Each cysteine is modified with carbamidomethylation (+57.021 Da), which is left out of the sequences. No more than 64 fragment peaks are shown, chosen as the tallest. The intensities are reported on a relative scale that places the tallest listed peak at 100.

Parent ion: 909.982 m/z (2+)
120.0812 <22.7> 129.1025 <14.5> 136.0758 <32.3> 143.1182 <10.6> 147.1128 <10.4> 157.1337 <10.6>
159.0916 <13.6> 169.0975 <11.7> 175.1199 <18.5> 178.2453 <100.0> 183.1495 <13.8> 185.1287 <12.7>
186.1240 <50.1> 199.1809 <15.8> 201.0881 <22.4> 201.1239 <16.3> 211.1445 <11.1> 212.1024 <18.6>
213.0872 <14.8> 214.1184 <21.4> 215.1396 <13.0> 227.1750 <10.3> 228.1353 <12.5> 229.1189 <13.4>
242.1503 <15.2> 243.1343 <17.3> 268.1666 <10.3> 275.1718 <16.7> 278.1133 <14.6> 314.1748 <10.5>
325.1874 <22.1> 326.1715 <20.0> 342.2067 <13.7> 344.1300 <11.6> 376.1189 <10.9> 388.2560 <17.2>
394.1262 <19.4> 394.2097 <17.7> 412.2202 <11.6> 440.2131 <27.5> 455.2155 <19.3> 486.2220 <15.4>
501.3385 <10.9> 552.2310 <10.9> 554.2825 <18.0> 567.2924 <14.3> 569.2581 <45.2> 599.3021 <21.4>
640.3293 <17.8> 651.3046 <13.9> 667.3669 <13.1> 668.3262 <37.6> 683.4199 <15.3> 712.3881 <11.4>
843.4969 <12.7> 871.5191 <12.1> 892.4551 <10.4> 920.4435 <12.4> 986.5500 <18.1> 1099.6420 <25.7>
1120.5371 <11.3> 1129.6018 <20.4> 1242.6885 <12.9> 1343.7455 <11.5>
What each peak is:
y1 +K: 147.1128
y3 +AG: 275.1718
y4 +L: 388.2560
y5 +I: 501.3385
y9: 871.5191
y10 +D: 986.5500
y11 +L: 1099.6420
b2 +NV: 214.1184
y1-H2O: 129.1025
a2: 186.1240
immonium Y: 136.0758
Call: NVYDDILDAADIILAGK (prob. 0.99)
PTMs: none
Molecular formula: C81H131N19O28
Monoisotopic mass: 1817.9411 Da
Share of listed intensity explained: 20%
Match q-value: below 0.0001
Neutral mass: 1817.949 Da
Residues the ladder does not order: N1-V2, Y3-I6, A9-I12, A15-G16

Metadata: The origin of the sample is Moorella thermoacetica ATCC 39073. The digestion used trypsin. Spectra were acquired by HCD fragmentation; the instrument was Orbitrap Fusion Lumos.